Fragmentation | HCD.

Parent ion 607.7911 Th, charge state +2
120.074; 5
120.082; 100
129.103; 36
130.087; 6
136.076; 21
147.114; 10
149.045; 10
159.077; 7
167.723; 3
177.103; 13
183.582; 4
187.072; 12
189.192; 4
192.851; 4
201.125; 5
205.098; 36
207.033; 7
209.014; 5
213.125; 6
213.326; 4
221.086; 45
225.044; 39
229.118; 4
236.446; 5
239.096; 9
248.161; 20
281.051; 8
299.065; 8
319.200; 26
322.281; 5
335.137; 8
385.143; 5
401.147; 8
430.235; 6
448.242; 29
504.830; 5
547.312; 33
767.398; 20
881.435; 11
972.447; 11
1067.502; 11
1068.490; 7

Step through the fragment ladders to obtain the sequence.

Precursor (2+) at m/z 607.7911: neutral mass 1213.568 Da.

y ladder, starting at 19.018 for water plus a proton, read from the C-terminus:
y1 147.114: +128.096 = K
y2 248.161: +101.047 = T
y3 319.200: +71.039 = A
y4 448.242: +129.042 = E
y5 547.312: +99.070 = V
y7 767.398: +220.086 = a gap (could be G + Y, in either order)
y8 881.435: +114.037 = N
y 1067.502: +186.067 = a gap (could be W, or A + D, or E + G, in either order)
The last y ion falls 147.07 short of MH+, which corresponds to F

From these steps alone: F[gap 186.067]N[gap 220.086]VEATK.

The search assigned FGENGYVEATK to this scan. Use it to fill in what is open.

- GE: calculated 186.064, observed 186.067
- GY: calculated 220.085, observed 220.086
Its calculated mass is 1213.562 Da, and the precursor gives 1213.568.

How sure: 0.99
Labelled peaks: immonium F = 120.082, y1-H2O = 129.103, y1-NH3 = 130.087, immonium Y = 136.076, y1 = 147.114, int. GE-CO = 159.077, a2 = 177.103, int. GE = 187.072, int. VE-CO = 201.125, b2 = 205.098, int. VE = 229.118, y2 = 248.161, y3 = 319.200, int. NGY = 335.137, y4-H2O = 430.235, y4 = 448.242, y5 = 547.312, y7 = 767.398, y8 = 881.435, y10 = 1067.502